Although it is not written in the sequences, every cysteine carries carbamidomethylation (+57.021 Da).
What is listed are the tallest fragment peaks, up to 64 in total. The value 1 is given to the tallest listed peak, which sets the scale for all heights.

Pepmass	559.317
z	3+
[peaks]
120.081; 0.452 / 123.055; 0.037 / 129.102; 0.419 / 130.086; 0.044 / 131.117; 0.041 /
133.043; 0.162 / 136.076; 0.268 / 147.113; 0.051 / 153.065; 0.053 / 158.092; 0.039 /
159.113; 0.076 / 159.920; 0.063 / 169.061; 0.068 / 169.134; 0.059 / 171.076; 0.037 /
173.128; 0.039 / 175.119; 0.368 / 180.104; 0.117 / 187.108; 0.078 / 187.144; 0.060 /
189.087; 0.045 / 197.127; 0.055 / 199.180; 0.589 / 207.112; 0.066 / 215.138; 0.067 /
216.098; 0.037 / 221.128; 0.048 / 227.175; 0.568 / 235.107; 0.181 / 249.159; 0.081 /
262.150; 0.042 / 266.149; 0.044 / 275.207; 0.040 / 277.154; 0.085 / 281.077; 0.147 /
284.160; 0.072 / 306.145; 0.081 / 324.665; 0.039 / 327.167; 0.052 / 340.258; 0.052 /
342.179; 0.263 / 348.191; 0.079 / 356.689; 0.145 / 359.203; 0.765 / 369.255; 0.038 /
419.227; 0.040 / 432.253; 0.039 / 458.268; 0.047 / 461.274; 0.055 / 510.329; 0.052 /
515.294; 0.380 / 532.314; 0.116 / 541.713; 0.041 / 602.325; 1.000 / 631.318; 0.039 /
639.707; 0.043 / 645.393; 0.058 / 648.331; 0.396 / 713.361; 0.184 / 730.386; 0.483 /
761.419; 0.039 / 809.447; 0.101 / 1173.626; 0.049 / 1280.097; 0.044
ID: LLIYAASTLQSGVPSR, 99%
Mods: none | Chemical formula: C75H126N20O23 | Calculated mass: 1674.9305 Da | Matched intensity: 70% | Observed mass: 1674.929 Da
Matched peaks:
y1+	175.119
y2+	262.150
y3+	359.203
y3++	180.104
y4+	458.268
y5+	515.294
y6+	602.325
y7+	730.386
y12+	1173.626
b2+	227.175
b3+	340.258
b6+	645.393
y1-NH3+	158.092
y3-NH3+	342.179
y4-NH3++	221.128
y7-NH3+	713.361
y7-H2O++	356.689
a2+	199.180
internal-VP-CO	169.134
internal-ST-H2O	171.076
internal-TL-CO	187.144
internal-ST	189.087
internal-VP	197.127
internal-YA-CO	207.112
internal-TL	215.138
internal-QS	216.098
internal-YA	235.107
internal-IY-CO	249.159
internal-VPS-H2O	266.149
internal-IY	277.154
internal-VPS	284.160
internal-YAA	306.145
internal-IYA	348.191
internal-IYAA	419.227
internal-LIYA	461.274
immonium Y	136.076

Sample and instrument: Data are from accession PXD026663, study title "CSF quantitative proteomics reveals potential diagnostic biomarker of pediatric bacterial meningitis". The sample was prepared from Homo sapiens. Experimental condition: material: cerebrospinal fluid. The digestion used trypsin. The measurements were made on Q Exactive. The software merged each recognised isotope cluster into one peak at charge 1.